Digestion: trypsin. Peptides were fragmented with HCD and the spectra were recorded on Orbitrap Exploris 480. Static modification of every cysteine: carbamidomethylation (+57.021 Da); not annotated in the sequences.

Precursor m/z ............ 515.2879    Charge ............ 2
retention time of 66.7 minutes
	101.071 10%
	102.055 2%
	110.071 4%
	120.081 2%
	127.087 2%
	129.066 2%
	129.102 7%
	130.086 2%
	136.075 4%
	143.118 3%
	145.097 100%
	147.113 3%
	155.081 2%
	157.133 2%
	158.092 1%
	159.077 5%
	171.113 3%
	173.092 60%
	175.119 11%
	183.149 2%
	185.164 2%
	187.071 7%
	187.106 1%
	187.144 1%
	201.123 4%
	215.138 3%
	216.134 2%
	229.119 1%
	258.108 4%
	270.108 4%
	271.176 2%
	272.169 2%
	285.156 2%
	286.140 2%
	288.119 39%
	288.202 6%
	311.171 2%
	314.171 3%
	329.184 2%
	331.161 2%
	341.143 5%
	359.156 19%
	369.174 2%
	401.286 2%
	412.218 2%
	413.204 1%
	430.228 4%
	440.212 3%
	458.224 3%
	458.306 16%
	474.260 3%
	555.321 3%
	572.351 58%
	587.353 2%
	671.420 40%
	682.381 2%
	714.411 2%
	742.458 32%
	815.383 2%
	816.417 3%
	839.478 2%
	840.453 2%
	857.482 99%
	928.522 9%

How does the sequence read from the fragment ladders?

The neutral mass is 1028.561 Da for the 2+ precursor at m/z 515.2879.

The y ladder begins at 19.018 (water plus a proton) and is read from the C-terminus:
y1 175.119: +156.101 = R
y2 288.202: +113.083 = L/I
y3 401.286: +113.084 = L/I
y4 458.306: +57.020 = G
y5 572.351: +114.045 = N
y6 671.420: +99.069 = V
y7 742.458: +71.038 = A
y8 857.482: +115.024 = D
y9 928.522: +71.040 = A
Spacing between the final y ion and MH+: 101.05 = T

b fragments, read from the N-terminus, starting with one proton (1.007):
b2 173.092: +172.085 = maybe A + T; order not shown
b3 288.119: +115.027 = D
b4 359.156: +71.037 = A
b5 458.224: +99.068 = V

The peptide in the match is TADAVNGLLR, at 1028.561 Da by calculation. Caveat: nothing in these steps tells L from I.

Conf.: 0.99
What each peak is:
143.12,int(AV-CO)
145.10,a2
155.08,b2-H2O
158.09,y1-NH3
159.08,int(AD-CO)
171.11,int(AV)
173.09,b2
175.12,y1
187.07,int(AD)
258.11,int(ADA)
270.11,b3-H2O
271.18,y2-NH3
285.16,int(AVN)
286.14,int(DAV)
288.12,b3
288.20,y2
331.16,a4
341.14,b4-H2O
359.16,b4
401.29,y3
430.23,a5
440.21,b5-H2O
458.22,b5
458.31,y4
555.32,y5-NH3
572.35,y5
671.42,y6
742.46,y7
839.48,y8-H2O
840.45,y8-NH3
857.48,y8
928.52,y9